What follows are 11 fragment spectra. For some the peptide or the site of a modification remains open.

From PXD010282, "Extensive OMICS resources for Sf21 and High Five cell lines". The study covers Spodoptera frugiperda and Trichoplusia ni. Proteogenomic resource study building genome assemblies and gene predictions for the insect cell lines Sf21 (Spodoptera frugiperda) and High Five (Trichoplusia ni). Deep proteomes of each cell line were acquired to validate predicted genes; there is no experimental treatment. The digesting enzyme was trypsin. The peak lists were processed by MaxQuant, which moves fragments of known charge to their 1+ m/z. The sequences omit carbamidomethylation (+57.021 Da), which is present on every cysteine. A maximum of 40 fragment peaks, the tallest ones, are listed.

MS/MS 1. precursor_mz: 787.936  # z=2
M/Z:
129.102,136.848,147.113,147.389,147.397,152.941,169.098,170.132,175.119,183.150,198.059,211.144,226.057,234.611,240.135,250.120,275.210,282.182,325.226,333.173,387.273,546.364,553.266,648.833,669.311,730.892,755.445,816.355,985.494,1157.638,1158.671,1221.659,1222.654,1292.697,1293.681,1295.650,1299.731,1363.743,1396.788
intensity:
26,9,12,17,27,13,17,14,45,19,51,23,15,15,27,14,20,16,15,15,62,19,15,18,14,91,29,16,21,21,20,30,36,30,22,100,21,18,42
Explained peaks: 147.11 is y1+ +K, 275.21 is y2+ +K, 546.36 is y5+ +ATV, 1221.66 is y12+, 1292.70 is y13+ +A, 1363.74 is y14+ +A, 730.89 is y15++ +P, 211.14 is b2+ +LP, 282.18 is b3+ +A, 669.31 is b8+, 816.36 is b9+ +M(ox), 129.10 is y1-H2O+, 1299.73 is y14-CH4SO+, 1396.79 is y15-CH4SO+, 183.15 is a2+, 240.14 is PAA internal, 1222.65 is y12+ isotope
Proposed peptides:
- LPAAGSGDM(ox)IVATVKK isolated at M+1 | almost certain, 99%
Mods: oxidation on M9
Formula: C68H120N18O22S
Calculated monoisotopic mass: 1572.8545 Da
Taxon: Spodoptera frugiperda
Order not fixed by the main ion series: G5-D8, I10-V11, A12-V14

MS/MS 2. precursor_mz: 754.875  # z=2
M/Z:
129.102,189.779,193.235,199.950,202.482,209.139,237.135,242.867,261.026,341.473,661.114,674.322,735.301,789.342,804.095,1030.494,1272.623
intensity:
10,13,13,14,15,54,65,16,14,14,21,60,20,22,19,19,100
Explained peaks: 674.32 is y6+, 789.34 is y7+ +N(deam), 1030.49 is y9+ +LQ, 1272.62 is y11+ +EI, 237.14 is b2+ +HV, 209.14 is a2+
Proposed peptides:
- HVEILQN(deam)NAEQGR | highly likely, 85%
- something unlisted | less likely, 15%
Mods: deamidation on N7
Formula: C62H101N21O23
Calculated monoisotopic mass: 1507.7379 Da
Taxon: Trichoplusia ni
Order not fixed by the main ion series: H1-V2, E3-I4, L5-Q6, N8-R13

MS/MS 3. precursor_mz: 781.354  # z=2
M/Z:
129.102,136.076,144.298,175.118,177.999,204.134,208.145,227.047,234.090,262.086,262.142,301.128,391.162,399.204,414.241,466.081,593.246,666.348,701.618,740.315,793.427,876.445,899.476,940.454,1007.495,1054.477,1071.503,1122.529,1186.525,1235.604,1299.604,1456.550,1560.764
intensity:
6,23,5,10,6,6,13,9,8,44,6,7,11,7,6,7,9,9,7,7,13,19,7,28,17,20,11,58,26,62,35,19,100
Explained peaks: 175.12 is y1+ +R, 793.43 is y6+, 940.45 is y7+ +M(ox), 1071.50 is y8+ +M, 1186.53 is y9+ +D, 1299.60 is y10+ +L, 262.09 is b2+ +TC, 1007.50 is y8-CH4SO+, 1054.48 is y8-NH3+, 1122.53 is y9-CH4SO+, 1235.60 is y10-CH4SO+, 234.09 is a2+
Proposed peptides:
- TCLDMM(ox)QETFLR isolated at M+1 | highly likely, 90%
Mods: oxidation on M6
Formula: C64H105N17O22S3
Calculated monoisotopic mass: 1559.6782 Da
Taxon: Trichoplusia ni
Order not fixed by the main ion series: T1-C2, Q7-L11

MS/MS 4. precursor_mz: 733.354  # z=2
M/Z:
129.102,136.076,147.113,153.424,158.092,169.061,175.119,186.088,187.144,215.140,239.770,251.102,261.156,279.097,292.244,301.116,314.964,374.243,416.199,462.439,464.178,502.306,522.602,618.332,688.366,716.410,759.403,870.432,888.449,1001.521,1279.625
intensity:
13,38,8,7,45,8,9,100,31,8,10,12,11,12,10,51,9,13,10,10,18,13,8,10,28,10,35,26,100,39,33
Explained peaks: 147.11 is y1+ +K, 261.16 is y2+ +N, 374.24 is y3+ +L, 502.31 is y4+ +Q, 688.37 is y6+ +AD, 759.40 is y7+ +A, 888.45 is y8+ +E, 1001.52 is y9+ +I, 1279.63 is y11+ +DY, 186.09 is b2+ +NA, 301.12 is b3+ +D, 464.18 is b4+ +Y, 129.10 is y1-H2O+, 870.43 is y8-H2O+, 169.06 is b2-NH3+, 158.09 is a2+, 251.10 is DY-CO internal, 279.10 is DY internal, 136.08 is Y immonium
Proposed peptides:
- NADYIEAADQLNK isolated at M+1 | almost certain, 99%
Mods: none
Formula: C62H97N17O24
Calculated monoisotopic mass: 1463.6892 Da
Order not fixed by the main ion series: N1-A2, A8-D9

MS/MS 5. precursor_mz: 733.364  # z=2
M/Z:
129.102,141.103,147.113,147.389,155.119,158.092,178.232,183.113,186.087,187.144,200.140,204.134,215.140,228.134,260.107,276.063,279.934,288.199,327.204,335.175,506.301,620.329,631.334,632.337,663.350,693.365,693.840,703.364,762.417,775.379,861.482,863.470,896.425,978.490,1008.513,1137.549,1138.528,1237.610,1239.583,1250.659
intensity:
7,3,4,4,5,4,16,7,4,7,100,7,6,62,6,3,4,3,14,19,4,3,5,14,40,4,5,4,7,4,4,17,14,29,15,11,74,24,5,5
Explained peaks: 147.11 is y1+ +K, 204.13 is y2+ +G, 335.18 is y3+ +M, 663.35 is y7+, 762.42 is y8+ +V, 863.47 is y9+ +T, 978.49 is y10+ +D, 1138.53 is y11+ +C, 1237.61 is y12+ +V, 228.13 is b2+ +NI, 327.20 is b3+ +V, 129.10 is y1-H2O+, 200.14 is a2+, 260.11 is VC internal, 276.06 is CD internal
Proposed peptides:
- NIVCDTVGTGIMGK isolated at M+1 | almost certain, 99%
Mods: only the fixed ones
Formula: C60H105N17O21S2
Calculated monoisotopic mass: 1463.7112 Da
Taxon: Trichoplusia ni
Order not fixed by the main ion series: N1-I2, G8-I11

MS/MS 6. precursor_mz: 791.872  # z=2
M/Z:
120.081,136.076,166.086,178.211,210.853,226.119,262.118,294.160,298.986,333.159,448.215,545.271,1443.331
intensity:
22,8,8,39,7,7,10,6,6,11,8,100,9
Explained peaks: 166.09 is y1+ +F, 448.22 is y4+ +PQG, 545.27 is y5+ +P, 262.12 is b3+ +GGF, 333.16 is b4+ +A, 226.12 is PQ internal, 120.08 is F immonium, 136.08 is Y immonium
Proposed peptides:
- GGFAPVNTYMPPQGF | highly likely, 90%
Mods: none
Formula: C74H103N17O20S
Calculated monoisotopic mass: 1581.7286 Da
Order not fixed by the main ion series: G1-F3, P5-M10, P12-G14

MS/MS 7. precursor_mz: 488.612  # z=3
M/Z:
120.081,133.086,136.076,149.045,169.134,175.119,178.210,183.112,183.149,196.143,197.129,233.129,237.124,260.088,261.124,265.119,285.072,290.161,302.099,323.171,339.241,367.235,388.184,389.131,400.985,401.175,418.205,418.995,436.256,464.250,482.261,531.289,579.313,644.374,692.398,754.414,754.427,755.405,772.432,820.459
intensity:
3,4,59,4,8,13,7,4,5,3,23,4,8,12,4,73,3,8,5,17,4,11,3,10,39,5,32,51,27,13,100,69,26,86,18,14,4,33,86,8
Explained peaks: 175.12 is y1+ +R, 418.21 is y3+ +NE, 531.29 is y4+ +L, 644.37 is y5+ +I, 772.43 is y6+ +Q, 197.13 is b2+ +PV, 367.24 is b4+ +GI, 482.26 is b5+ +D, 579.31 is b6+ +P, 692.40 is b7+ +L, 820.46 is b8+ +Q, 401.18 is y3-NH3+, 754.41 is y6-H2O+, 755.41 is y6-NH3+, 464.25 is b5-H2O+, 169.13 is a2+, 339.24 is a4+
Proposed peptides:
- PVGIDPLQILNER | almost certain, 99%
Mods: none
Formula: C65H110N18O20
Calculated monoisotopic mass: 1462.8144 Da
Order not fixed by the main ion series: P1-V2, G3-I4, N11-E12

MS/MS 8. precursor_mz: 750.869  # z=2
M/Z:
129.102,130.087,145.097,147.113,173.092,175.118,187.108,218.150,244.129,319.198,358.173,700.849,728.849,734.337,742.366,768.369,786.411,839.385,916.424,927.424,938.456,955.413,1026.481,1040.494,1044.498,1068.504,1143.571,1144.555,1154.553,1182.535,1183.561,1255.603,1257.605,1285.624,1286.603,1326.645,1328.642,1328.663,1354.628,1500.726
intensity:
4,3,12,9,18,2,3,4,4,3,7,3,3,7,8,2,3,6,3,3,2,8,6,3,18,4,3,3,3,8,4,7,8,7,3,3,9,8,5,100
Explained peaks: 147.11 is y1+ +K, 218.15 is y2+ +A, 319.20 is y3+ +T, 1044.50 is y9+, 1143.57 is y10+ +V, 1257.61 is y11+ +N, 1328.64 is y12+ +A, 173.09 is b2+ +TA, 244.13 is b3+ +A, 358.17 is b4+ +N, 955.41 is b9+, 1068.50 is b10+ +I, 1182.54 is b11+ +N, 1354.63 is b13+ +TA, 129.10 is y1-H2O+, 130.09 is y1-NH3+, 1026.48 is y9-H2O+, 145.10 is a2+, 927.42 is a9+, 1154.55 is a11+, 742.37 is precursor-NH3++, 1500.73 is precursor+
Proposed peptides:
- TAANVEEAFINTAK plus a sodium ion in place of a proton (+21.982 Da), site not determined | highly likely, 90%

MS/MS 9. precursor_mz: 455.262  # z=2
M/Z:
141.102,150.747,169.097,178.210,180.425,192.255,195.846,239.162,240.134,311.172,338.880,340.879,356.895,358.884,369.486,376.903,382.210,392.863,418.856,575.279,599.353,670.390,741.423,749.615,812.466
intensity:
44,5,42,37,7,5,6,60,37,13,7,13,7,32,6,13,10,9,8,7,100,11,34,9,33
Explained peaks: 599.35 is y7+, 670.39 is y8+ +A, 741.42 is y9+ +A, 812.47 is y10+ +A, 169.10 is b2+ +PA, 240.13 is b3+ +A, 311.17 is b4+ +A, 141.10 is a2+, 382.21 is PAGGV internal
Proposed peptides:
- PAAAPAGGVAK | highly likely, 85%
- something unlisted | less likely, 15%
Mods: none
Formula: C40H68N12O12
Calculated monoisotopic mass: 908.5080 Da
Order not fixed by the main ion series: P5-K11

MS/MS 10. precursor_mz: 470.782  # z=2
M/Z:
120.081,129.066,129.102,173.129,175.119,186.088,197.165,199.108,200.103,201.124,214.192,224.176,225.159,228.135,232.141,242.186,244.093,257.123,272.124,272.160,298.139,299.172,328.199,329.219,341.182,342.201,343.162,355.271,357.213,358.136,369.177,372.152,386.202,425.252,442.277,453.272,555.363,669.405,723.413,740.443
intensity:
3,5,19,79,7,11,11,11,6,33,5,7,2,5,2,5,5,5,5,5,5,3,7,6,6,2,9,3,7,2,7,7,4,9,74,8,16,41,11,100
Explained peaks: 175.12 is y1+ +R, 442.28 is y4+ +AVP, 555.36 is y5+ +L, 228.14 is b2+ +(carb)-AL, 299.17 is b3+ +A, 386.20 is b4+ +S, 425.25 is y4-NH3+, 272.16 is LAS internal
Proposed peptides:
- (carb)-ALASLAVPR | highly likely, 85%
- SLANLPLGR | less likely, 10%
Different peptides fit this precursor.
Mods: carbamylation on the N-terminus
Formula: C41H73N13O12
Calculated monoisotopic mass: 939.5502 Da
Taxon: Trichoplusia ni
Order not fixed by the main ion series: A1-L2, A6-P8

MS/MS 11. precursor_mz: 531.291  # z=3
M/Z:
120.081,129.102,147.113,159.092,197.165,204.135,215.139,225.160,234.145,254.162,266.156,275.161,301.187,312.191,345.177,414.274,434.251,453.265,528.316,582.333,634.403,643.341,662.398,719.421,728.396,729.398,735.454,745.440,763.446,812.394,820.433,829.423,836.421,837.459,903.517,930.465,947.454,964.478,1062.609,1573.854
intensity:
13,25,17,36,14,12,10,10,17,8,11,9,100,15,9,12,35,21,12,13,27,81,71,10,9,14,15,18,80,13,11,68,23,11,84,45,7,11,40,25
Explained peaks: 147.11 is y1+ +K, 204.14 is y2+ +G, 301.19 is y3+ +P, 414.27 is y4+ +L, 528.32 is y5+ +N, 643.34 is y6+ +N(deam), 829.42 is y7+ +W, 930.47 is y8+ +T, 254.16 is b2+ +RP, 275.16 is b5++ +PTP, 662.40 is b6+ +L, 763.45 is b7+ +T, 129.10 is y1-H2O+, 812.39 is y7-NH3+, 434.25 is b4-H2O+, 266.16 is b5-H2O++, 745.44 is b7-H2O+, 634.40 is a6+, 735.45 is a7+, 215.14 is LT internal, 312.19 is TPL internal, 159.09 is W immonium
Proposed peptides:
- RPPTPLTWN(deam)NLPGK | more likely than not, 75%
- RPPTPLTWNN(deam)LPGK | less likely, 25%
Same sequence; the site is what is uncertain.
Taxon: Trichoplusia ni